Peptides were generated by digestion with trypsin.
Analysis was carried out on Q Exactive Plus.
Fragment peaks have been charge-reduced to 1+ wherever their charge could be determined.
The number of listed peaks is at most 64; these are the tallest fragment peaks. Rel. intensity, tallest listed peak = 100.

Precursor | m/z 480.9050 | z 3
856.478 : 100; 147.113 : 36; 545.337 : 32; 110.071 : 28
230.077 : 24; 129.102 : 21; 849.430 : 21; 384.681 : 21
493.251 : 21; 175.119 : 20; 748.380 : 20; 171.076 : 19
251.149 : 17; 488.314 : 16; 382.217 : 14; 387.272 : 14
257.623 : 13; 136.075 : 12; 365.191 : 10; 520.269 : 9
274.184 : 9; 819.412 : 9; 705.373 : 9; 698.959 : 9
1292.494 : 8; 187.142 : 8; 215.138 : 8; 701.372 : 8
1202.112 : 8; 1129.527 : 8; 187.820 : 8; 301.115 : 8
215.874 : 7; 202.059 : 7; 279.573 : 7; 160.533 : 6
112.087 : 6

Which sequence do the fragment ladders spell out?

Precursor: m/z 480.9050; charge: 3+; neutral mass: 1439.693 Da.

y ladder as read from the C-terminus, with water plus a proton (19.018) as the base:
y1 175.119: +156.101 = R
y2 274.184: +99.065 = V
y3 387.272: +113.088 = L/I
y4 488.314: +101.042 = T
y5 545.337: +57.023 = G
y6 705.373: +160.036 = C(+57.02)
y7 819.412: +114.039 = N
MH+ minus the last y ion: 621.29 = a gap, left open

b series (read from the N-terminus; start 1.007, a proton):
b2 251.149: +250.142 = a gap (could be H + L/I, in either order)
b3 365.191: +114.042 = N
b4 493.251: +128.060 = Q

b 493.251 plus y 819.412 differs from the neutral mass plus two protons by 129.04 = E

Sequence with mass gaps: [250.142 Da]NQENC(+57.02)GTLVR. Mass does not tell L from I, so L stands for either.

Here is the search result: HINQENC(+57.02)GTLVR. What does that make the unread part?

250.142 Da is HI, whose residues add up to 250.143.
Total: 1439.694 Da calculated, 1439.693 Da from the precursor.

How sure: 99%
Assignments:
ion	m/z
y1	175.119
y2	274.184
y3	387.272
y4	488.314
y5	545.337
y6	705.373
y7	819.412
b2	251.149
b3	365.191
b4	493.251
imm(H)	110.071
imm(R-NH3)	112.087